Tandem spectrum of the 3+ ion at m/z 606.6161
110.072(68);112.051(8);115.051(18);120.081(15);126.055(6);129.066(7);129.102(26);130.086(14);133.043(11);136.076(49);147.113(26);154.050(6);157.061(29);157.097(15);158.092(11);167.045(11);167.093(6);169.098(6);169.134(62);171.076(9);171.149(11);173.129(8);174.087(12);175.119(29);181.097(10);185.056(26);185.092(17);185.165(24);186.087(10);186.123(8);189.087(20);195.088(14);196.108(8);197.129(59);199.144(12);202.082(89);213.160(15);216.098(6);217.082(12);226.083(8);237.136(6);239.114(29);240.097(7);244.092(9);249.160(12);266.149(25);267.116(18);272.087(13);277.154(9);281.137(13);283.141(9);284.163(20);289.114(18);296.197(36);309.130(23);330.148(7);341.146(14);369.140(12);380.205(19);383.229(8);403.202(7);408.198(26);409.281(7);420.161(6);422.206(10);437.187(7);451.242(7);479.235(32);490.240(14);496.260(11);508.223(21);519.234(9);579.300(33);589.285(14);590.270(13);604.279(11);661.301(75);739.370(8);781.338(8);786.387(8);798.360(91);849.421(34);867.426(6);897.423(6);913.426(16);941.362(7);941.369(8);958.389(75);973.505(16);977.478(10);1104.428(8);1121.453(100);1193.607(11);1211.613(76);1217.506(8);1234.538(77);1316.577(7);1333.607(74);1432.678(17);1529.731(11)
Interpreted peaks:
y1 175.119
y3 403.202
y4 490.240
y5 604.279
y6 661.301
y7 798.360
y8 958.389
y9 1121.453
y10 1234.538
y11 1333.607
y12 1432.678
y13 1529.731
b2 202.082
b3 289.114
y1-NH3 158.092
y7-NH3 781.338
y8-NH3 941.362
y9-NH3 1104.428
y10-NH3 1217.506
y11-NH3 1316.577
b2-NH3 185.056
b3-NH3 272.087
b4-NH3 369.140
a2 174.087
int SP-CO 157.097
int HG-CO 167.093
int PV-CO 169.134
int VV-CO 171.149
int SP 185.092
int VL-CO 185.165
int HG 195.088
int PV 197.129
int VV 199.144
int VL 213.160
int LY-CO 249.160
int SPV-H2O 266.149
int LY 277.154
int SPV 284.163
int PVV 296.197
int HGN 309.130
int SPVV 383.229
int PVVL 409.281
int LYC(cam) 437.187
imm H 110.072
imm C(cam) 133.043
imm Y 136.076
Leading candidate: SNSPVVLYC(cam)HGNSNNR
Estimated probability: 99%
PTMs: carbamidomethylation on C9
Molecular formula: C74H116N26O26S
Precursor error: -0.6 ppm
Explained intensity: 63%
Species: Spodoptera frugiperda
Precursor neutral mass: 1816.826 Da

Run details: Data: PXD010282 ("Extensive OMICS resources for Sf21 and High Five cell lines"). Species in the dataset: Spodoptera frugiperda and Trichoplusia ni. Recorded for this sample: strain: Sf21; material: cells; extract: tryptic peptides, high pH reversed-phase prefractionated; method: MaxQuant Andromeda peak list, HCD FTMS. The protein sample was treated with trypsin for digestion. Peaks come from MaxQuant's processed lists, in which most multiply charged fragments are given as 1+.